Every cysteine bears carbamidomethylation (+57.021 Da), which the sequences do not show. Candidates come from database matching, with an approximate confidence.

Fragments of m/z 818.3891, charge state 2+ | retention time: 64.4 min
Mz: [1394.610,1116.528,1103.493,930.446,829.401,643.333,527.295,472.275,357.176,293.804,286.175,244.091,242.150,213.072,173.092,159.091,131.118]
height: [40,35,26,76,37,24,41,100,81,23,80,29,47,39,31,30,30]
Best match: LQDYWTGEGNPEVK
Chance of being right: 99%
Chemical formula: C73H106N18O25
Error: +3.7 ppm
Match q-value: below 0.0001
Stretches of unproven order: L1-Q2, G7-E8, G9-N10, P11-K14
Interpreted peaks:
472.275 y4
357.176 b3
930.446 y9
242.150 b2
1394.610 y12
829.401 y8
1116.528 y10
159.091 immonium W
244.091 internal QD
643.333 y6

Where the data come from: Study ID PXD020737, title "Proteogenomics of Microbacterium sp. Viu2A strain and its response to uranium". The sample was obtained from Microbacterium sp. Sample details: strain: Viu2A. Digestion: trypsin. Acquired on Q Exactive HF.